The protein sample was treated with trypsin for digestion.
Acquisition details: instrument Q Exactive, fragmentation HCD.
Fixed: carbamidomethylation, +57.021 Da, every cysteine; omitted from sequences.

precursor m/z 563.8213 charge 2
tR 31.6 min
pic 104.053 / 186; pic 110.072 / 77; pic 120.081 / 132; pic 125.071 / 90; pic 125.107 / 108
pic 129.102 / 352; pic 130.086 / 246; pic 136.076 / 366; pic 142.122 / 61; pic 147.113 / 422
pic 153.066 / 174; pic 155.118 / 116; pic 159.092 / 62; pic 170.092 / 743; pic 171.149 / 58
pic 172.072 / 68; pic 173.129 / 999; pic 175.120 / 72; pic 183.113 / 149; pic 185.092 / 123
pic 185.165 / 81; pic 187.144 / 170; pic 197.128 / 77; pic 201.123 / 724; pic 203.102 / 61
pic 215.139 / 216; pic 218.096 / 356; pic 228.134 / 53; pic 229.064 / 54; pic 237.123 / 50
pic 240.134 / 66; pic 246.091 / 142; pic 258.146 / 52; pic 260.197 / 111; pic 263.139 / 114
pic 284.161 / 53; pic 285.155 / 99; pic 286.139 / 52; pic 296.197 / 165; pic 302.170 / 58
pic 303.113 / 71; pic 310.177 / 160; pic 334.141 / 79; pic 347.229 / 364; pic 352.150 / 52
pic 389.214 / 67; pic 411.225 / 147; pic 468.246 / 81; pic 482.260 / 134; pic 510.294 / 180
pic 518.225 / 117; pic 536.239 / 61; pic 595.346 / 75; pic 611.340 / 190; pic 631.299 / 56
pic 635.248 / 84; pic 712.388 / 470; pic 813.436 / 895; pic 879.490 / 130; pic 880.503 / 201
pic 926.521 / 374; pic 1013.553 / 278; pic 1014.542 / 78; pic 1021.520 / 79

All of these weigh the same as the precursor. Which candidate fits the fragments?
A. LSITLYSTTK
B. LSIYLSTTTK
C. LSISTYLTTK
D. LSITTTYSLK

D, that is, LSITTTYSLK.

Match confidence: 99%
Assigned peaks: 173.129 (a2); 813.436 (y7); 201.123 (b2); 712.388 (y6); 147.113 (y1); 926.521 (y8); 136.076 (Imm-Y); 347.229 (y3); 129.102 (y1-H2O); 1013.553 (y9); 130.086 (y1-NH3); 215.139 (int. IT); 611.340 (y5); 510.294 (y4); 187.144 (int. IT-CO); 296.197 (b3-H2O); 183.113 (b2-H2O); 185.092 (int. TT-H2O); 260.197 (y2); 334.141 (int. TYS-H2O); 197.128 (int. IT-H2O); 203.102 (int. TT); 302.170 (int. SIT); 284.161 (int. SIT-H2O); 352.150 (int. TYS)
Likely also present: NMGNILATYK, charge 2, m/z 562.79; its peaks: 246.091 (b2); 303.113 (b3); 310.177 (y2); 411.225 (y3); 482.260 (y4); 595.346 (y5); 879.490 (y8)